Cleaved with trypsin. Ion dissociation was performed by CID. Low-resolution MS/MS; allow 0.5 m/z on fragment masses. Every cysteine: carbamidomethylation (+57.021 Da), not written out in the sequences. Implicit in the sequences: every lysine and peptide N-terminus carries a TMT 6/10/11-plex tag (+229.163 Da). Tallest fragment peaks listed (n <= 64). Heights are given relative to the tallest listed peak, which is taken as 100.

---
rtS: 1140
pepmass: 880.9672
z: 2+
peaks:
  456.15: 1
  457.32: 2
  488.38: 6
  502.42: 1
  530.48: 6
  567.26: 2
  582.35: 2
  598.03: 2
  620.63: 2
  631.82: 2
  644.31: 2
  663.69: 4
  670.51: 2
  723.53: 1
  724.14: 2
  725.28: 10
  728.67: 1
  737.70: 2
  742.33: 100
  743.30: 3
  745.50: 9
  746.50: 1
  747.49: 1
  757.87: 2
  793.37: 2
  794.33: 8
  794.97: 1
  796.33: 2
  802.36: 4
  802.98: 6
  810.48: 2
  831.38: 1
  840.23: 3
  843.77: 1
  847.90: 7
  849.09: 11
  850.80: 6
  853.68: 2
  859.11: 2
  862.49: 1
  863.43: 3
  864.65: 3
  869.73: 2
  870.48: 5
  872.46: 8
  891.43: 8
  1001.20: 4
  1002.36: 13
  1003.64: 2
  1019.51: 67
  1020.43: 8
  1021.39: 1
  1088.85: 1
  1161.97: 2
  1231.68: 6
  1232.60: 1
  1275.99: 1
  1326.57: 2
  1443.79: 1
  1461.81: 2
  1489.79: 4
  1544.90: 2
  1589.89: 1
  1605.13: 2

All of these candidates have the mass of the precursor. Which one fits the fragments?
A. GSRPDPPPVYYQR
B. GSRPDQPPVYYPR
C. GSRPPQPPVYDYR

Option B: GSRPDQPPVYYPR.

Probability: 99%
Matched peaks: 742.33 = b5; 1019.51 = y8; 1002.36 = y8-NH3; 725.28 = b5-NH3; 745.50 = b11²⁺; 891.43 = y7; 1020.43 = y8 isotope; 794.33 = y6; 1231.68 = y10; 530.48 = b3; 870.48 = b6; 1489.79 = b11; 743.30 = b5 isotope; 582.35 = b9²⁺; 1461.81 = a11; 1326.57 = b10; 1232.60 = y10 isotope